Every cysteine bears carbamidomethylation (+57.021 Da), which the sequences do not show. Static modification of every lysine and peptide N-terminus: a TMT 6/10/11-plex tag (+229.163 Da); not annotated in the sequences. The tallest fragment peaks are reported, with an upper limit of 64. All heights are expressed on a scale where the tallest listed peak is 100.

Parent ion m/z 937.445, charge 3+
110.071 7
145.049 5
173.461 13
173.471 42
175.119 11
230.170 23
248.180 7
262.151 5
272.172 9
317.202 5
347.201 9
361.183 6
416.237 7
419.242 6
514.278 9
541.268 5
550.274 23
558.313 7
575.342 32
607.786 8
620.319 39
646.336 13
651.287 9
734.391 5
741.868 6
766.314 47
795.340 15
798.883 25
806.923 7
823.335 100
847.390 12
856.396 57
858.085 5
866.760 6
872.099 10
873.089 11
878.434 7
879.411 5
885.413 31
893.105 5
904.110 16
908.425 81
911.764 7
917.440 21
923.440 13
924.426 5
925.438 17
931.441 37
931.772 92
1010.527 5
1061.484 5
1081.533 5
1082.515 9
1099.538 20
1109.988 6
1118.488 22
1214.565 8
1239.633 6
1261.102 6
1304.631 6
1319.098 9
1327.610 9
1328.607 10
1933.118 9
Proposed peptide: STNNPQRPDQNDDHGSQDFRPR
Match confidence: 90%
Close rivals: n/a
PTMs: only the fixed ones
Elemental formula: C111[13C]4H177N40[15N]O42
Calculated monoisotopic mass: 2809.3079 Da
Matched intensity: 46%
Bond coverage: 9 of 21
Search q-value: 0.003
From protein: Mitochondrial respiratory chain complexes assembly protein rca1-like protein (CTHT_0029080, G0S820)
Location: 48-69
Peaks accounted for: H immonium = 110.071; y1+ = 175.119; cleaved tag = 230.170; y2+ = 272.172; b1+ = 317.202; b7++ = 514.278; y9-H2O++ = 541.268; y9++ = 550.274; y4-NH3+ = 558.313; y4+ = 575.342; y10++ = 607.786; b9++ = 620.319; b4+ = 646.336; b12++ = 798.883; b13-H2O++ = 847.390; b13++ = 856.396; prec-H2O+++ = 931.441; prec-NH3+++ = 931.772; b7-NH3+ = 1010.527; y9-H2O+ = 1081.533; y9-NH3+ = 1082.515; y9+ = 1099.538; b18-NH3++ = 1109.988; b18++ = 1118.488; y10+ = 1214.565; b9+ = 1239.633

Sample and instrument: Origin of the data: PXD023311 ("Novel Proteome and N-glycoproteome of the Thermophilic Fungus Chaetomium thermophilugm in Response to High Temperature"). The sample under study is from Thermochaetoides thermophila. Experimental condition: strain: CGMCC 3.17990; material: mycelium; medium: CCM medium; time: 3 days growth; temperature: 30, 50 and 55 °C mixed in one TMT set; fraction: 2. Protease for the digest: trypsin. Acquired on Q Exactive Plus with HCD.